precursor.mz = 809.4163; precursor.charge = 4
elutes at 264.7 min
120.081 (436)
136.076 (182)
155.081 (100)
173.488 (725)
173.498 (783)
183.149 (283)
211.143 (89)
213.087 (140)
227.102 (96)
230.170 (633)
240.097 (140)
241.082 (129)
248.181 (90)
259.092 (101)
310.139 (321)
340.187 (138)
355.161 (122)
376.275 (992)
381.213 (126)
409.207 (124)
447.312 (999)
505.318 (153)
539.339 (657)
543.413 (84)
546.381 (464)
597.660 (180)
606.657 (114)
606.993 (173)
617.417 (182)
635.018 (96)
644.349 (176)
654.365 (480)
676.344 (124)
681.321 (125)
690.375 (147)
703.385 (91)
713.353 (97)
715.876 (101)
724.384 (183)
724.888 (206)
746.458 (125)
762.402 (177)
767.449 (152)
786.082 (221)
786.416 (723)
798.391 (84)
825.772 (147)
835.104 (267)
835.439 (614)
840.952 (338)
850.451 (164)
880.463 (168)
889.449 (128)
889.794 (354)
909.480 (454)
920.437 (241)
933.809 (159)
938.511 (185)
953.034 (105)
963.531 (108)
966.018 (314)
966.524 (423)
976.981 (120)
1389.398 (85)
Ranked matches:
1) FSK(+229.16)EEIEQMFAAFPPDVTGNLDYK(+229.16) (prob. 0.90)
Molecular formula: C143[13C]8H226N30[15N]2O44S; Explained intensity: 31%; Bond coverage: 9 of 23; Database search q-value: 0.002; Precursor neutral mass: 3233.636 Da; Residues whose order the peaks leave open: F1-E5, E7-M9, F10-F13, P14-T18, G19-N20
Annotated peaks: 376.275 [y1+], 539.339 [y2+], 230.170 [tag ion], 654.365 [y3+], 120.081 [imm. F], 310.139 [internal-PPD], 724.888 [y11++ iso1], 938.511 [y6+], 724.384 [y11++], 136.076 [imm. Y], 850.451 [b5+], 767.449 [y4+], 409.207 [internal-PPDV], 676.344 [b9++], 963.531 [b6+], 715.876 [y11-NH3++], 703.385 [internal-SK(+229.16)EE]

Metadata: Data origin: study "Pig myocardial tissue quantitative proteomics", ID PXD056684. Organism: Sus scrofa domesticus. The sample: strain: Large White; material: myocardial tissue. Protease used: trypsin. The measurements used Orbitrap Fusion as the mass spectrometer and HCD for fragmentation.